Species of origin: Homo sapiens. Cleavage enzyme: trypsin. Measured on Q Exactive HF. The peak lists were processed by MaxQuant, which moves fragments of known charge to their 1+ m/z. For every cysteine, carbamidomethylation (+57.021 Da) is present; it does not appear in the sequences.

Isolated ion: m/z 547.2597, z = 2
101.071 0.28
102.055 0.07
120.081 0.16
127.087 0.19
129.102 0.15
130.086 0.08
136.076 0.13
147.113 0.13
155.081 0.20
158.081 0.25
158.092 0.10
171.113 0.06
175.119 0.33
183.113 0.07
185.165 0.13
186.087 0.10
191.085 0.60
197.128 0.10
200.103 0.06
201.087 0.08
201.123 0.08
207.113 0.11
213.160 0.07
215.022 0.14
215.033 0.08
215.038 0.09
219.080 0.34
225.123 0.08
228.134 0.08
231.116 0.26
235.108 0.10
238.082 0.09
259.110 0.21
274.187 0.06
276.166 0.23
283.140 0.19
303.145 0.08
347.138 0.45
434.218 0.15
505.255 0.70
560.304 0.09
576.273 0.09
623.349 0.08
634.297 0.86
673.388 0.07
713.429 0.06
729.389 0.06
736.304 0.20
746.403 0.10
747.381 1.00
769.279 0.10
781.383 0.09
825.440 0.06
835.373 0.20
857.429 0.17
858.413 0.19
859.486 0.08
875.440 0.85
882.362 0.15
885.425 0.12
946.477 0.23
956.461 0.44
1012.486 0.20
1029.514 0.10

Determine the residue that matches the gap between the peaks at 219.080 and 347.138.
The distance between the peaks is 128.058, which fits the residue mass of glutamine (Q), 128.059.

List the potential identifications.
M(+15.99)AQLEACVR (99%)

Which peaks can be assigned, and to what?
175.119 is y_1 | 274.187 is y_2 | 434.218 is y_3 | 505.255 is y_4 | 634.297 is y_5 | 747.381 is y_6 | 875.440 is y_7 | 946.477 is y_8 | 219.080 is b_2 | 347.138 is b_3 | 158.092 is y_1-NH3 | 857.429 is y_7-H2O | 858.413 is y_7-NH3 | 155.081 is b_2-CH4SO | 283.140 is b_3-CH4SO | 191.085 is a_2 | 200.103 is int(AQ) | 201.087 is int(EA) | 101.071 is imm Q | 102.055 is imm E

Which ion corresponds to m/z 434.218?
m/z 434.218 = y_3; the last 3 residues (CVR), charge 1+.